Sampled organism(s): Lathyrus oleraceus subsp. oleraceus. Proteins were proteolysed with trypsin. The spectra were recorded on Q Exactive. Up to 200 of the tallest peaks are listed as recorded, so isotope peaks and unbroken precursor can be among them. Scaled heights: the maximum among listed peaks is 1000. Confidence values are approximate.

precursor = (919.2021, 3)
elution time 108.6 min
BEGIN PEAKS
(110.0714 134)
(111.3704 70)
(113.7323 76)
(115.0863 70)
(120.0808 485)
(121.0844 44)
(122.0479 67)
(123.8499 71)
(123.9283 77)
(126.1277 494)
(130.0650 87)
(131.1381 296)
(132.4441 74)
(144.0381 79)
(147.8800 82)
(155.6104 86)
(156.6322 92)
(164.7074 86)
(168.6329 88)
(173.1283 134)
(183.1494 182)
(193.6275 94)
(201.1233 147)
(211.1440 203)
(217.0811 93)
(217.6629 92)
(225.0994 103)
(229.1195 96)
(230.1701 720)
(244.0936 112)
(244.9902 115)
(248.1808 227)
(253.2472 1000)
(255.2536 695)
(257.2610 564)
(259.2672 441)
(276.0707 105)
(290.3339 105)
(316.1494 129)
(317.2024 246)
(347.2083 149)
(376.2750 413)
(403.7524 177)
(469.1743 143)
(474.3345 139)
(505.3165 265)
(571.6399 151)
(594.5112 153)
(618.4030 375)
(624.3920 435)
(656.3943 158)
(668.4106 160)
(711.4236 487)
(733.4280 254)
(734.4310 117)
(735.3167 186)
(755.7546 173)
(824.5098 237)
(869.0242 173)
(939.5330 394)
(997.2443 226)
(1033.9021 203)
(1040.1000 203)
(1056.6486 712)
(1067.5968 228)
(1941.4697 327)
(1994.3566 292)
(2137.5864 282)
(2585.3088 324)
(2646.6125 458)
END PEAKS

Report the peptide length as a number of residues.
The peptide has 21 residues.

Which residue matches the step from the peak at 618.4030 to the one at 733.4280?
The residue mass of aspartate (D) is 115.0269, which matches the gap of 115.0250.

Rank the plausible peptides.
  (+229.16)-SPPLSLDQFISITAPLLDLEK(+229.16)	99%

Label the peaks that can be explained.
| m/z | ion |
|---|---|
| 120.08 | immonium F |
| 121.08 | immonium F isotope |
| 126.13 | reporter |
| 131.14 | reporter |
| 230.17 | whole tag |
| 316.15 | SLD internal |
| 317.20 | b1 |
| 376.28 | y1 |
| 505.32 | y2 |
| 618.40 | y3 |
| 624.39 | b4 |
| 711.42 | b5 |
| 733.43 | y4 |
| 734.43 | y4 isotope |
| 824.51 | b6 |
| 939.53 | b7 |
| 1056.65 | y7 |
| 1067.60 | b8 |

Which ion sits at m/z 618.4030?
For m/z 618.4030, the assignment is y3: the last 3 residues (LEK), charge 1+.

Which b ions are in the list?
b1, b4, b5, b6, b7 and b8.